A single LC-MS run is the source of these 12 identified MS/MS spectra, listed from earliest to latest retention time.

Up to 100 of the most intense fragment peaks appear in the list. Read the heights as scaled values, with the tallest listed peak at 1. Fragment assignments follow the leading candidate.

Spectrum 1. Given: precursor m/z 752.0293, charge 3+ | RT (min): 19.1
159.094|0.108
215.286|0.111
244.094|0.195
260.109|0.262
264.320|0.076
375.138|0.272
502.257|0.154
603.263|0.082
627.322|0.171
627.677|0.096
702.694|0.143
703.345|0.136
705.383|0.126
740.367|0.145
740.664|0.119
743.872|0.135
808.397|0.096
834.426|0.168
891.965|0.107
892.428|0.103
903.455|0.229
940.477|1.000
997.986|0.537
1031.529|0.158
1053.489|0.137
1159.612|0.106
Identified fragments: 940.48 (y16^2) | 997.99 (y17^2) | 375.14 (b3) | 260.11 (b2) | 903.46 (y8) | 244.09 (QD internal) | 627.32 (y16^3) | 834.43 (y14^2) | 1031.53 (y9) | 502.26 (y4) | 1053.49 (y18-NH3^2) | 705.38 (y12^2) | 891.97 (y15^2) | 1159.61 (y10) | 603.26 (b10-H2O^2)
Peptide: MQDPDEEHLKKSSQVPRTE 0.99

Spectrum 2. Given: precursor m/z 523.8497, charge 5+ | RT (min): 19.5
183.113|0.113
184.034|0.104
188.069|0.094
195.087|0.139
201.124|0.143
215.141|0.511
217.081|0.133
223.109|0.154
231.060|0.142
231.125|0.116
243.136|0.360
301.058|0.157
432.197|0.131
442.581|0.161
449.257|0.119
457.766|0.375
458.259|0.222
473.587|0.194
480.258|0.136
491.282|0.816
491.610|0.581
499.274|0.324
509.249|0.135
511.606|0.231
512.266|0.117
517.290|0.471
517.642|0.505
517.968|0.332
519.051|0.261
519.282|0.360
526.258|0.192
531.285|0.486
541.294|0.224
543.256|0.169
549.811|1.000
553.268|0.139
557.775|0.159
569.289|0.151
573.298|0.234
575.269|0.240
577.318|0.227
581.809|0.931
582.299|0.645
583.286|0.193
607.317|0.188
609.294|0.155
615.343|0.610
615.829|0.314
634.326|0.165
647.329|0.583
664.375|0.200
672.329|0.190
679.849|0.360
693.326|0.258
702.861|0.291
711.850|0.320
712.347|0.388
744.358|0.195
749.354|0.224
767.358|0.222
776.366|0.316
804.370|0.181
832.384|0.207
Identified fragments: 549.81 (y9-CH4SO^2) | 581.81 (y9^2) | 647.33 (y10^2) | 215.14 (a2) | 531.29 (y8^2) | 712.35 (y11^2 iso1) | 457.77 (y7^2) | 243.14 (b2) | 679.85 (y11-CH4SO^2) | 711.85 (y11^2) | 776.37 (y12^2) | 573.30 (y9-NH3^2) | 458.26 (y7^2 iso1) | 832.38 (y13-NH3^2) | 449.26 (y7-NH3^2) | 512.27 (b5-NH3)
Peptide: IETKGQYDEEEMTM[Oxidation]QQAKRRQ 0.90

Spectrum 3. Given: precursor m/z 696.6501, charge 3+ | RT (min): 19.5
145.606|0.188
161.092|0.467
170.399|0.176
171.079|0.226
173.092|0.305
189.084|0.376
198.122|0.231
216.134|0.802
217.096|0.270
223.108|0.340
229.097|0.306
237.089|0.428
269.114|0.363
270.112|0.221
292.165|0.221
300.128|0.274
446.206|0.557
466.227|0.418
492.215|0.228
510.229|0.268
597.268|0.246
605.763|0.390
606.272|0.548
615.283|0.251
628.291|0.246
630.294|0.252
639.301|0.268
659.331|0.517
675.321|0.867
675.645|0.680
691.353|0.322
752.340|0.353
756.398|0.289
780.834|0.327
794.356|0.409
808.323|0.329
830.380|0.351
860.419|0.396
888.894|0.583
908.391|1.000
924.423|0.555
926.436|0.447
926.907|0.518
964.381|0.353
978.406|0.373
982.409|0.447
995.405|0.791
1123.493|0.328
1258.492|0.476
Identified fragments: 1258.49 (b11) | 161.09 (a2) | 926.44 (b16^2) | 982.41 (b9) | 237.09 (y2) | 466.23 (SKSY internal) | 794.36 (b7) | 860.42 (y15-NH3^2) | 189.08 (b2) | 964.38 (b9-H2O) | 830.38 (y7) | 780.83 (b14^2) | 173.09 (y2-CH4SO) | 510.23 (y4-H2O) | 639.30 (y11-NH3^2) | 615.28 (y5) | 597.27 (y5-H2O) | 171.08 (b2-H2O)
Peptide: TSYNRGDSTFESKSYKM[Oxidation]A 0.90

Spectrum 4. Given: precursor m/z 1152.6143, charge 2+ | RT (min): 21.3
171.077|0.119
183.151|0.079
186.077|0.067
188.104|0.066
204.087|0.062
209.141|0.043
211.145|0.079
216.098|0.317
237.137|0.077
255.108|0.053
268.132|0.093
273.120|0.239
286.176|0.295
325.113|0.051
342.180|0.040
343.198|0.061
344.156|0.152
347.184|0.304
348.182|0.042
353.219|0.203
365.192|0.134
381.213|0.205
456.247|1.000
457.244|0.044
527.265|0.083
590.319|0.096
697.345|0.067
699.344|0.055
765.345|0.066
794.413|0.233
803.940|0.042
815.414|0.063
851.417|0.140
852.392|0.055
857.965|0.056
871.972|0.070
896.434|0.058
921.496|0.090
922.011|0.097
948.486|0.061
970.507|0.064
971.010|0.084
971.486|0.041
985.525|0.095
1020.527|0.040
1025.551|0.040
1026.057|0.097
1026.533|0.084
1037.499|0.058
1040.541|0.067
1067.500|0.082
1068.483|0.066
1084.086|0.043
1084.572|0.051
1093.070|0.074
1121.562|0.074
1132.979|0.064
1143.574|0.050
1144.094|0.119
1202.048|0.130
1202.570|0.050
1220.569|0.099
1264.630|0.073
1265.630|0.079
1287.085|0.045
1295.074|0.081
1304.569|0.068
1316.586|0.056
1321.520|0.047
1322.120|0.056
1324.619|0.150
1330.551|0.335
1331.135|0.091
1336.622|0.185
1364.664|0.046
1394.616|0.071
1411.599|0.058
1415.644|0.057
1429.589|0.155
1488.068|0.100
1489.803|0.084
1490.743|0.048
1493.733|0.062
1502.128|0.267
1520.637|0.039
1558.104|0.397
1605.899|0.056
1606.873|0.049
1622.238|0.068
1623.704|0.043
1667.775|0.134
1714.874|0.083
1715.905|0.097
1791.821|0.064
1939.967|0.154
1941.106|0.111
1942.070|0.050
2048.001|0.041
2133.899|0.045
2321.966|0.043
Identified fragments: 347.18 (b3-H2O) | 794.41 (y7-H2O) | 1939.97 (y17) | 344.16 (QSQ internal) | 365.19 (b3) | 1144.09 (parent-NH3^2) | 922.01 (y16^2) | 1026.06 (y18-NH3^2) | 1715.91 (y15 iso1) | 590.32 (b5) | 985.53 (b17^2) | 921.50 (b16^2) | 971.01 (y17^2 iso1) | 1489.80 (y13) | 1714.87 (y15) | 1265.63 (b11) | 237.14 (b2) | 1093.07 (b19^2) | 1264.63 (y11) | 871.97 (b15^2) | 1040.54 (b9) | 970.51 (y17^2) | 815.41 (b7) | 857.97 (y15^2) | 1605.90 (b14) | 699.34 (y6) | 1084.57 (b19-NH3^2) | 1143.57 (parent-H2O^2) | 1084.09 (y19^2) | 209.14 (a2) | 348.18 (b3-H2O iso1) | 1020.53 (b18-NH3^2) | 1025.55 (y18-H2O^2)
Peptide: HVQPQPQPKPQVQLHVQSQT 0.99

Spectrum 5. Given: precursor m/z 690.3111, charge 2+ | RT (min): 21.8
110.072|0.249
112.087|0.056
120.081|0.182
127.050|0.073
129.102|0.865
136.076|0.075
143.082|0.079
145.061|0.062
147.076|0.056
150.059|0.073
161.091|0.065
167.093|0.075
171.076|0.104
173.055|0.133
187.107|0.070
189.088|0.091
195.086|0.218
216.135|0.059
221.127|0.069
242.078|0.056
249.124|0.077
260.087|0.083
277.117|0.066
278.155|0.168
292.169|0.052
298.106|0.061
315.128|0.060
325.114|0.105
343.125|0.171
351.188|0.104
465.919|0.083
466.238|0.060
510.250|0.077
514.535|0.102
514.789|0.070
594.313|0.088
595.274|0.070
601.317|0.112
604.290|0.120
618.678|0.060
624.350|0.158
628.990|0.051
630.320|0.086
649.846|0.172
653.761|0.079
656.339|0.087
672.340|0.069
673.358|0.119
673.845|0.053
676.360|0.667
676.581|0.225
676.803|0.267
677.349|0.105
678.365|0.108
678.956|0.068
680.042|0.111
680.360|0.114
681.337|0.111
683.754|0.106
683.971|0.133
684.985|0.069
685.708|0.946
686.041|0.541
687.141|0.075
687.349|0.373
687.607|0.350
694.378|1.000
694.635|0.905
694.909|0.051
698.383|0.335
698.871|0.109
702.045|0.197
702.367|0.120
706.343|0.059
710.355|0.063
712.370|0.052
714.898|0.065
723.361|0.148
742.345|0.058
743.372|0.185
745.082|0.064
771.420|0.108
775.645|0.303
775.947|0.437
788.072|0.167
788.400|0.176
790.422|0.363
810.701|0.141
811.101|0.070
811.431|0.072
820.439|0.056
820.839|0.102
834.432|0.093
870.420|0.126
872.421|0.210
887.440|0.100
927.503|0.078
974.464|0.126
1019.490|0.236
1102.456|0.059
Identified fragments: 1019.49 (y8) | 872.42 (y7) | 743.37 (y6) | 120.08 (Imm-F) | 343.13 (b4-H2O) | 278.16 (y2) | 173.06 (b2) | 604.29 (y10^2) | 656.34 (y5) | 260.09 (b3) | 510.25 (y8^2) | 136.08 (Imm-Y) | 150.06 (y1) | 595.27 (y10-H2O^2) | 145.06 (a2) | 1102.46 (b10) | 242.08 (b3-H2O)
Peptide: GDSTFESKSYKM 0.90

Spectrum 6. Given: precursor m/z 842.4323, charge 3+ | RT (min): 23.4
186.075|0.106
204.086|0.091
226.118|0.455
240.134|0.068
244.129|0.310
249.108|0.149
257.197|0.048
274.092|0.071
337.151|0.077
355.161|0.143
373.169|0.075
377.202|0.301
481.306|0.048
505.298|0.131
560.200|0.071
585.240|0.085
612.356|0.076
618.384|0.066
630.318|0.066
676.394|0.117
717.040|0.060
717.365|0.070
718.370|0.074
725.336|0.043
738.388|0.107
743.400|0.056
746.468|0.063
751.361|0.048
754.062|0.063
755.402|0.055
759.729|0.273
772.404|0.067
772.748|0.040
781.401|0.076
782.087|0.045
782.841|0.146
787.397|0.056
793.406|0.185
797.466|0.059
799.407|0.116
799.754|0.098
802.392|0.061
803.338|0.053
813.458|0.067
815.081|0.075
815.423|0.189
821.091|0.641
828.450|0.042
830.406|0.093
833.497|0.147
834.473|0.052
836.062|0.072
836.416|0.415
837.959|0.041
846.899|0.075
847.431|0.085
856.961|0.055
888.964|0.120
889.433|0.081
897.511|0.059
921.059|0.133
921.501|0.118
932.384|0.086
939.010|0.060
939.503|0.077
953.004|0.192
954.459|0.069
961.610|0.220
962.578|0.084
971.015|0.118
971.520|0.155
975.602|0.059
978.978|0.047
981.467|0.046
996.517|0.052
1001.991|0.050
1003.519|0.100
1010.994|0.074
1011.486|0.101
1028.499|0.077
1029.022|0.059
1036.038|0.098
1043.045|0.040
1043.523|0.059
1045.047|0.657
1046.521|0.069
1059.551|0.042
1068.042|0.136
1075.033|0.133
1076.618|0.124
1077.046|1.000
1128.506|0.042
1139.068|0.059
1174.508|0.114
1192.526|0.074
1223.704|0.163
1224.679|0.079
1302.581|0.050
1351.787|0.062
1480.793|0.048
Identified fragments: 1077.05 (y18^2) | 1045.05 (y18-CH4SO^2) | 821.09 (parent-CH4SO^3) | 836.42 (parent-H2O^3) | 244.13 (DK internal) | 377.20 (y3) | 961.61 (y8) | 1223.70 (y10) | 971.52 (y16^2 iso1) | 249.11 (y2) | 833.50 (y7) | 782.84 (b13^2) | 355.16 (b3-H2O) | 1068.04 (y18-H2O^2) | 1075.03 (b18^2) | 505.30 (y4) | 1076.62 (y9) | 888.96 (y15-NH3^2) | 971.02 (y16^2) | 676.39 (y11^2) | 799.41 (y20^3) | 1174.51 (b10) | 1011.49 (b17^2 iso1) | 799.75 (y20^3 iso1) | 932.38 (b8) | 585.24 (b5) | 1028.50 (y17^2) | 939.50 (y16-CH4SO^2 iso1) | 612.36 (y10^2) | 373.17 (b3) | 846.90 (b14^2) | 718.37 (y18^3) | 1010.99 (b17^2) | 560.20 (PDM[Oxidation]AE internal) | 954.46 (b16^2) | 618.38 (y5) | 746.47 (y6) | 1351.79 (y11) | 939.01 (y16-CH4SO^2) | 897.51 (y15^2) | 1139.07 (b19^2) | 797.47 (y13^2) | 803.34 (b7) | 1302.58 (b11) | 1001.99 (b17-H2O^2) | 481.31 (y8^2) | 257.20 (KK internal) | 1480.79 (y12) | 725.34 (b12^2)
Peptide: [Acetyl]-SDKPDM[Oxidation]AEIEKFDKSKLKKTE 0.98

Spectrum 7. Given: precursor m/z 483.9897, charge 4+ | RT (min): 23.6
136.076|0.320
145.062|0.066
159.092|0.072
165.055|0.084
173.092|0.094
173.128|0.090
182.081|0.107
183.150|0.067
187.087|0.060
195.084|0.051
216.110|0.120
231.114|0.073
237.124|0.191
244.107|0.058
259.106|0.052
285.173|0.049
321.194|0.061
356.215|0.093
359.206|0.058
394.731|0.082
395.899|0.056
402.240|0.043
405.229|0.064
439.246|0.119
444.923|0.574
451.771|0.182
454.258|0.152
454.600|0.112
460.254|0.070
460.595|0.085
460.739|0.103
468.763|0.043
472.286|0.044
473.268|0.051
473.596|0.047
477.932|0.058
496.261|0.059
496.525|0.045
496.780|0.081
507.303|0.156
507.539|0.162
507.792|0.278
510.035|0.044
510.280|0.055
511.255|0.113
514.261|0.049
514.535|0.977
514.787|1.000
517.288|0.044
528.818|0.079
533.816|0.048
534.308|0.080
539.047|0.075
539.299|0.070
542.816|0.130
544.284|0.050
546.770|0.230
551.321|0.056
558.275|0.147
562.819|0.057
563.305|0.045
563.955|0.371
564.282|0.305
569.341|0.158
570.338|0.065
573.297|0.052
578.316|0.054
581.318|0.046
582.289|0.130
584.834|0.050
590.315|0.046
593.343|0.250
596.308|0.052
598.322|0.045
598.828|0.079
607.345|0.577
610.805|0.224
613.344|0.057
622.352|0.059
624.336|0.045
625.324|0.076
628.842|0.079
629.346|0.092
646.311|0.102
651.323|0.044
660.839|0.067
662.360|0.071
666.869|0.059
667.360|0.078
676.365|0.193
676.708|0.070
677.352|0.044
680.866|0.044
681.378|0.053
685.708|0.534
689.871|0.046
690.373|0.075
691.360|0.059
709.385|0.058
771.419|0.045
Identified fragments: 563.96 (y16^3) | 564.28 (y16^3 iso1) | 546.77 (y10^2) | 610.81 (y12^2) | 582.29 (y11^2) | 216.11 (a2) | 511.26 (y9^2) | 646.31 (y13^2) | 173.09 (y2) | 159.09 (Imm-W) | 496.26 (b4-H2O) | 244.11 (b2) | 573.30 (y5-NH3) | 514.26 (b4) | 590.32 (y5)
Peptide: GWNRQAGAAGSRMNFRPG 0.90

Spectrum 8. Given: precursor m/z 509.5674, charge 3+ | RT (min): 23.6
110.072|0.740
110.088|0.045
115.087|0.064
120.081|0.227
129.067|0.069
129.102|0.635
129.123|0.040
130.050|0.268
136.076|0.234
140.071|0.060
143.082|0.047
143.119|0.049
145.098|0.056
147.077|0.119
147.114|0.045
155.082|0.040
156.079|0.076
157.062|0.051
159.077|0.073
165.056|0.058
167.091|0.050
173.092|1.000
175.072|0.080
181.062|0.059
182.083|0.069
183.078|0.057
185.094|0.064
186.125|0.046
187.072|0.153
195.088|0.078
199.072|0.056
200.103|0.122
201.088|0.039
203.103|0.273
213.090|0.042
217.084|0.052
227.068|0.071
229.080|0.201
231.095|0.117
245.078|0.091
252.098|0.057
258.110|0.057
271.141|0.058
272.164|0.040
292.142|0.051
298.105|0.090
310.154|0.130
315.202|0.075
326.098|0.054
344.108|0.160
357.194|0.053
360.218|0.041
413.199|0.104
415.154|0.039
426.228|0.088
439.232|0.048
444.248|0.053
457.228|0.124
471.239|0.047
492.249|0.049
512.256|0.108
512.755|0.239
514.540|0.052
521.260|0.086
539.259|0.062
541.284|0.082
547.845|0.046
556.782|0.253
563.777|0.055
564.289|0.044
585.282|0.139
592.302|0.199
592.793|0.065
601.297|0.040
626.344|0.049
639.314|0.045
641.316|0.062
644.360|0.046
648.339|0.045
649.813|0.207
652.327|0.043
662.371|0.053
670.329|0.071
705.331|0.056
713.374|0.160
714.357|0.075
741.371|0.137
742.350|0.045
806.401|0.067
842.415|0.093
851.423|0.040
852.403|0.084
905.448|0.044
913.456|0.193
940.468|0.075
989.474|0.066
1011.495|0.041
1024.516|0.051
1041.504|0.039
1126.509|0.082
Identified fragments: 173.09 (y2) | 110.07 (Imm-H) | 556.78 (y10^2) | 512.76 (y9-NH3^2) | 120.08 (Imm-F) | 649.81 (y12^2) | 229.08 (b2) | 592.30 (y11^2) | 913.46 (y8) | 344.11 (b3) | 713.37 (y6) | 187.07 (DA internal) | 585.28 (y5) | 310.15 (y3) | 457.23 (y8^2) | 200.10 (AQ internal) | 512.26 (y9-H2O^2) | 413.20 (y7-NH3^2) | 842.42 (y7) | 245.08 (ED internal) | 521.26 (y9^2) | 541.28 (KFQH internal) | 714.36 (y13^2) | 159.08 (DA-CO internal) | 227.07 (ED-H2O internal) | 115.09 (AA-CO internal) | 641.32 (y12-NH3^2) | 271.14 (AAQ internal) | 258.11 (DAA internal) | 705.33 (y13-H2O^2) | 326.10 (b3-H2O) | 357.19 (y6^2) | 217.08 (ED-CO internal) | 1024.52 (y9-NH3) | 292.14 (y3-H2O) | 143.08 (AA internal) | 155.08 (y2-H2O) | 415.15 (b4) | 201.09 (a2) | 1041.50 (y9)
Peptide: [Acetyl]-GEDAAQAEKFQHPG 0.99

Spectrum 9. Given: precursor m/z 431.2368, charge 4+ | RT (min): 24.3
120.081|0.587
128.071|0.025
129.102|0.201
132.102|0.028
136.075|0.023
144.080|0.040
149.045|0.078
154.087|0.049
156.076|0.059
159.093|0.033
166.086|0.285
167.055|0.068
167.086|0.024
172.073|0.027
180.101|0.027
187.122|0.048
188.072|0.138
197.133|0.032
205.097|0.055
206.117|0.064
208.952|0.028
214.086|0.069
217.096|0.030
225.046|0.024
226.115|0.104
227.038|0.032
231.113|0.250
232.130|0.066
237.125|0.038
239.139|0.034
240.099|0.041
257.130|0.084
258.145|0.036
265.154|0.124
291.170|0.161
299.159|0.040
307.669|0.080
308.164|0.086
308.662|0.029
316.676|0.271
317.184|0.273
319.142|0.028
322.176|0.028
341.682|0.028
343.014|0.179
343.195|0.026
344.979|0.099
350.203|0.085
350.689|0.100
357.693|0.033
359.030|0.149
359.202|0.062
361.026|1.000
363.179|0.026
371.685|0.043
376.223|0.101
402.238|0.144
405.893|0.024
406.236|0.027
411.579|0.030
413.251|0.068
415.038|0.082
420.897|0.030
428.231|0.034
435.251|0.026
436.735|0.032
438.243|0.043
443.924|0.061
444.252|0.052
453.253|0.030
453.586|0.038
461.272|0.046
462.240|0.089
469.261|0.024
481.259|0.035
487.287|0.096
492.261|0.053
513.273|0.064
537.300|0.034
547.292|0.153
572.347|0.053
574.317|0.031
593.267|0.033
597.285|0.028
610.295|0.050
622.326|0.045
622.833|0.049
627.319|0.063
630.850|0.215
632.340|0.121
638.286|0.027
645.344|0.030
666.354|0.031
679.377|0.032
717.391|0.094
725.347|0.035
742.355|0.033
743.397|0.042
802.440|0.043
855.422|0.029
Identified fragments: 120.08 (Imm-F) | 166.09 (y1) | 630.85 (b10^2) | 291.17 (b7^3) | 462.24 (y4) | 492.26 (b8-NH3^2) | 622.83 (b10-NH3^2 iso1) | 622.33 (b10-NH3^2) | 743.40 (b6) | 453.59 (b11^3 iso1) | 237.13 (y2) | 258.15 (b2) | 481.26 (y8-H2O^2) | 679.38 (b11^2) | 574.32 (b9^2) | 420.90 (b10^3) | 453.25 (b11^3) | 167.09 (y1 iso1)
Peptide: KEKNKDKEFIPQAF 0.99

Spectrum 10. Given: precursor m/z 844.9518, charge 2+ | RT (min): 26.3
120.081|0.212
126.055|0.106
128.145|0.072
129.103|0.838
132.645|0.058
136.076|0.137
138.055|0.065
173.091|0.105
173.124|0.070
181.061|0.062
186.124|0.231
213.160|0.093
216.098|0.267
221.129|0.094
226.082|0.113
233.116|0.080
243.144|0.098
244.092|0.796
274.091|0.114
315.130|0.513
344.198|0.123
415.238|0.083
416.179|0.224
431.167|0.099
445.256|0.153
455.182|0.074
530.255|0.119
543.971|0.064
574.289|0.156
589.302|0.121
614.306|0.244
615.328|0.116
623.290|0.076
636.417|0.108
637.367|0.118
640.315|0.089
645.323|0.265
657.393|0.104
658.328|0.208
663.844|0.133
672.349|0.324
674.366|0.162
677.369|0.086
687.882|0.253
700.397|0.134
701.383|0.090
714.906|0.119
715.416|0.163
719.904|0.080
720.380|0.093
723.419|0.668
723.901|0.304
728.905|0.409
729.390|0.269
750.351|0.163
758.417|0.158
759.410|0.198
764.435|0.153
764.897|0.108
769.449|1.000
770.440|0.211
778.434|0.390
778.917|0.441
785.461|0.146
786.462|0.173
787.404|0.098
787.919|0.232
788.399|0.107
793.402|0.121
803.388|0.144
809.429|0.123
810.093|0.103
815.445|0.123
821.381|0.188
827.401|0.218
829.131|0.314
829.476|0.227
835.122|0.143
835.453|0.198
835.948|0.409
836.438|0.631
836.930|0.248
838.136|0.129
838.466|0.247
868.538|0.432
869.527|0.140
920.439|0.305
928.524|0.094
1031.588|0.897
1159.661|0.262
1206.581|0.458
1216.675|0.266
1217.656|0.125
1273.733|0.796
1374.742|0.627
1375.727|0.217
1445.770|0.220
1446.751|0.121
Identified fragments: 769.45 (y7) | 1031.59 (y9) | 244.09 (b2) | 1273.73 (y12) | 723.42 (y14^2) | 836.44 (parent-NH3^2) | 1374.74 (y13) | 315.13 (b3) | 778.92 (y15-H2O^2) | 868.54 (y8) | 728.91 (b14^2) | 835.95 (parent-H2O^2) | 778.43 (b15^2) | 672.35 (b13^2) | 920.44 (b9) | 216.10 (a2) | 1216.68 (y11) | 1159.66 (y10) | 687.88 (y13^2) | 836.93 (parent-NH3^2 iso1) | 614.31 (b12-NH3^2) | 787.92 (y15^2) | 186.12 (GK internal) | 416.18 (b4) | 1445.77 (y14) | 1375.73 (y13 iso1) | 770.44 (y7 iso1) | 658.33 (b7) | 821.38 (b8) | 715.42 (y14-NH3^2 iso1) | 445.26 (y4) | 803.39 (b8-H2O) | 869.53 (y8 iso1) | 136.08 (Imm-Y) | 663.84 (b13-NH3^2) | 344.20 (TGGK internal) | 1446.75 (y14 iso1) | 714.91 (y14-NH3^2) | 637.37 (y12^2) | 226.08 (b2-H2O) | 636.42 (PRAVLV internal) | 173.09 (AT internal) | 243.14 (GGK internal) | 720.38 (b14-NH3^2) | 213.16 (VL internal) | 640.32 (b7-H2O) | 719.90 (b14-H2O^2) | 233.12 (y2) | 455.18 (b5-H2O)
Peptide: NEATGGKYVPRAVLVD 0.99

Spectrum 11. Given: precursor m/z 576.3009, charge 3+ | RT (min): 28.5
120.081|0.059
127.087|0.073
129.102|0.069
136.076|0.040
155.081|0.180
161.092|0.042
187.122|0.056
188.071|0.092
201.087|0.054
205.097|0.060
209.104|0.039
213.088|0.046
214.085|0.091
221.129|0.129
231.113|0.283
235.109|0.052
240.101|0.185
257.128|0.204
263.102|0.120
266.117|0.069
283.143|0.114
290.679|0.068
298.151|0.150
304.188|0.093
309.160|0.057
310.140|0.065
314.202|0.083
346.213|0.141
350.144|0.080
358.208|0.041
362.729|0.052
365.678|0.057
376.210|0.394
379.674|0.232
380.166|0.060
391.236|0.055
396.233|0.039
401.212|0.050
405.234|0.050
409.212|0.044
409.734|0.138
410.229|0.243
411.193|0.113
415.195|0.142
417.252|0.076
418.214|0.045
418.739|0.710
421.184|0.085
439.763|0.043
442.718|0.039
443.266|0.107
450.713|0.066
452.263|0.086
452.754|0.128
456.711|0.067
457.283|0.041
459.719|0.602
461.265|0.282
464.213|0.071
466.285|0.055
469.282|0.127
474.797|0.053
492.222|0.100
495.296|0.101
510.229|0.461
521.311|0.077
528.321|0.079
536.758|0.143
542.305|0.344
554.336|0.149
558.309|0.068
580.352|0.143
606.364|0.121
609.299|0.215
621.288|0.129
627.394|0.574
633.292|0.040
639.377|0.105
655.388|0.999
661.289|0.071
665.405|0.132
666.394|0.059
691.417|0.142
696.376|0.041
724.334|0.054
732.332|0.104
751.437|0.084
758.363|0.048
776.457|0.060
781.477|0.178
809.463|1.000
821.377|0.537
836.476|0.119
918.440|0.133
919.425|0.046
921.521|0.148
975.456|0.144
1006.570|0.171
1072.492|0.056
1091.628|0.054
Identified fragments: 809.46 (b8) | 655.39 (b6) | 459.72 (y9^2) | 627.39 (a6) | 821.38 (y8) | 510.23 (y5) | 542.31 (b5) | 609.30 (y6) | 781.48 (a8) | 298.15 (y3) | 975.46 (y10) | 536.76 (y11^2) | 918.44 (y9) | 621.29 (PPDVPD internal) | 411.19 (y8^2) | 492.22 (y5-H2O) | 421.18 (PDHA internal) | 350.14 (PDH internal) | 464.21 (PGPPD internal) | 661.29 (PDVPDH internal) | 450.71 (y9-H2O^2) | 310.14 (PPD internal) | 1072.49 (y11) | 724.33 (y7) | 405.23 (b8^2) | 409.21 (PPDV internal) | 161.09 (y2) | 396.23 (b8-H2O^2)
Peptide: SRQLGLPGPPDVPDHAA 0.99

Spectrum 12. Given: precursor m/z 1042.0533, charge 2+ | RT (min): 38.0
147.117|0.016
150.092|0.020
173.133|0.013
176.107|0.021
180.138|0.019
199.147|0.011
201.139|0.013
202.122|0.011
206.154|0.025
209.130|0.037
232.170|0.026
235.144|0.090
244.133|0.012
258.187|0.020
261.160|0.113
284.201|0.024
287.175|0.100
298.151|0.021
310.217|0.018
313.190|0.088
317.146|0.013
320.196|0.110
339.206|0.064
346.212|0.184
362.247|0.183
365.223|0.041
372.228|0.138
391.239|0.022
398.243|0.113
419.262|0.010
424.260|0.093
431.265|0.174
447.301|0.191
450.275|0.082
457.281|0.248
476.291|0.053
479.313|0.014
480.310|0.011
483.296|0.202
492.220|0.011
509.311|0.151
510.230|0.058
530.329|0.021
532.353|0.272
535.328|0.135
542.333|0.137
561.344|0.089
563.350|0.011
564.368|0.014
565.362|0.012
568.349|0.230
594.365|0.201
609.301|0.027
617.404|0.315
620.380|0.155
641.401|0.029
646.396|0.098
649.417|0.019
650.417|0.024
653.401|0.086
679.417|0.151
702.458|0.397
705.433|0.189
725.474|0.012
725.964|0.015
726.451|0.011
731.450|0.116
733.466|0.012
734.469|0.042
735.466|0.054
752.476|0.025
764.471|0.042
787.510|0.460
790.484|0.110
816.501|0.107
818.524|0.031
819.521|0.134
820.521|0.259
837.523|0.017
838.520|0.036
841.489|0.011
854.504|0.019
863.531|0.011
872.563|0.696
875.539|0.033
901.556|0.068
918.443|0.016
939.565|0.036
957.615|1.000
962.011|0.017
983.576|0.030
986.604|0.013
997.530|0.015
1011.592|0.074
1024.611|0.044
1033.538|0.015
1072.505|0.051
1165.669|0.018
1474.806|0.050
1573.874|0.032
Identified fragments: 1011.59 (b10) | 339.21 (b4-H2O) | 510.23 (y5) | 1072.51 (y11) | 1474.81 (b15) | 1573.87 (b16) | 609.30 (y6) | 298.15 (y3) | 1165.67 (b12) | 962.01 (b19^2) | 918.44 (y9) | 997.53 (b20^2) | 1033.54 (parent-NH3^2) | 841.49 (b8) | 492.22 (y5-H2O)
Peptide: GVLSSRQLGLPGPPDVPDHAA 0.90

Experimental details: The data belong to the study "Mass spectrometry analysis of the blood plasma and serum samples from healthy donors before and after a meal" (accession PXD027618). The sample material stems from Homo sapiens. Healthy donors gave serum before a meal and 3, 5, 7 and 9 h after a meal to follow how microbiota-derived (non-human) peptides in the bloodstream change over time after food intake. Serum peptidomes were searched against a combined human and human-microbiota protein database. The sample: material: blood serum; clinical group: healthy; extract: endogenous peptides (below 10 kDa ultrafiltrate, C18 desalted). No enzymatic digestion preceded the measurement of these peptides. Data acquired on Q Exactive HF.